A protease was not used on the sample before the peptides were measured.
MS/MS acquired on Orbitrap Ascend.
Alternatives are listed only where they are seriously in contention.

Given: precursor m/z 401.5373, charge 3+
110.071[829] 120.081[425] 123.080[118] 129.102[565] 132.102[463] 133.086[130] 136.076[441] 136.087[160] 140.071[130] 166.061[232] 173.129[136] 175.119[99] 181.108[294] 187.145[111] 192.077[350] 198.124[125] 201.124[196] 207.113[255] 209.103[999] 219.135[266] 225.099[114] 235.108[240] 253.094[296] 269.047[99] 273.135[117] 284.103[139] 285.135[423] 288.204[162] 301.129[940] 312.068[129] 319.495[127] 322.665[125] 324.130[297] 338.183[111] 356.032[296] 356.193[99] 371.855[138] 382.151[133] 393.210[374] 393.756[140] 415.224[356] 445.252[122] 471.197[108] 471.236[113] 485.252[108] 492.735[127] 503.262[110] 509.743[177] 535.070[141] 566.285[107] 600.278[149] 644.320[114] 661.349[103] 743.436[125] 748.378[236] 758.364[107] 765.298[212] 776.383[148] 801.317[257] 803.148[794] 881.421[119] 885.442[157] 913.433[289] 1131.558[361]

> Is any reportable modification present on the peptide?
None to report.

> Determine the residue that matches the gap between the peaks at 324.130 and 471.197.
The gap comes to 147.067. The residue that fits is phenylalanine (F), residue mass 147.068.

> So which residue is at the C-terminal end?
Leucine or isoleucine, L/I.

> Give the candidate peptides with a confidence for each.
AHDFTKFHSL 99%

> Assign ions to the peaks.
209.103 b2
110.071 imm. H
132.102 y1
120.081 imm. F
1131.558 y9
324.130 b3
181.108 a2
219.135 y2
201.124 y2-H2O
492.735 b8^2+
338.183 y3-H2O
503.262 y4
471.197 b4
485.252 y4-H2O
566.285 y9^2+
356.193 y3